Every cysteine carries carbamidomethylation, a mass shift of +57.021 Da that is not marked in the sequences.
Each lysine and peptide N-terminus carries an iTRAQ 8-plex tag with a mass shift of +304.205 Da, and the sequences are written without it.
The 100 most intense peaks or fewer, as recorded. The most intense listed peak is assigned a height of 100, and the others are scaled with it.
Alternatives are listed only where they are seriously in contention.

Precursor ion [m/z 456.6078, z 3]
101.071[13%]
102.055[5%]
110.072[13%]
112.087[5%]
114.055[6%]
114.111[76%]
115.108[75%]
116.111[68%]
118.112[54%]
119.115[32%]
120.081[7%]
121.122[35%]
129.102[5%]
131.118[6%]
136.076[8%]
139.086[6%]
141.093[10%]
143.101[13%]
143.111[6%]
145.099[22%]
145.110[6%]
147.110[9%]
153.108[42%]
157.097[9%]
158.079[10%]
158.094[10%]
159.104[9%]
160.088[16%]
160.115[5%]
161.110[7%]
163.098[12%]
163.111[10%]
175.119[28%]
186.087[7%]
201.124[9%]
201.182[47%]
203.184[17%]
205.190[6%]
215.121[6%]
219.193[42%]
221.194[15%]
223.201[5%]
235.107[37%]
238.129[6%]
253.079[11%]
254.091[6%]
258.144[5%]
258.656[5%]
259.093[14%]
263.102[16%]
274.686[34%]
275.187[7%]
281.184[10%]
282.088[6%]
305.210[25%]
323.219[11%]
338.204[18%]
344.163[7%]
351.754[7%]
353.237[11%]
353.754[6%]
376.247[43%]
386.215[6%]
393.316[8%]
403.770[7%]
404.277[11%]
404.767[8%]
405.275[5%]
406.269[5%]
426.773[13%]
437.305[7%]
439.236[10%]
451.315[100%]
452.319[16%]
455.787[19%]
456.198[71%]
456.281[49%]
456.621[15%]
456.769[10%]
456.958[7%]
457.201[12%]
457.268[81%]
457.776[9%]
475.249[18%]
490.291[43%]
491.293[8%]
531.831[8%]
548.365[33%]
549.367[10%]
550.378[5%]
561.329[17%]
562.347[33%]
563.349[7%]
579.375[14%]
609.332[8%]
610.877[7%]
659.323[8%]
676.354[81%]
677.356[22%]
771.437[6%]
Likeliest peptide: ANADIQK, weak, 50%; alternatively ANADLQK, weak, 50%
These differ only by I and L, which have the same mass.
Neutral mass: 1366.802 Da
Ion assignments under the best match: y1 451.315; b4 676.354; reporter 114.111; reporter 115.108; reporter 116.111; reporter 118.112; b1 376.247; b2 490.291; reporter 121.122; y2-17 562.347; reporter 119.115; tag ion 305.210; b4+i 677.356; b3 561.329; y1+i 452.319; y2 579.375; imm. Q 101.071; b4-17 659.323; b2+i 491.293; y2-17+i 563.349; b5-18 771.437

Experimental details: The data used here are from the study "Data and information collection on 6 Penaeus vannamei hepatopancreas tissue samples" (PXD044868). The analysed material came from Penaeus vannamei. Conditions of this sample: material: hepatopancreas; treatment: white spot syndrome virus infection; time: 12 h post infection. Peptides were generated by digestion with trypsin. Analysis was carried out on Q Exactive HF.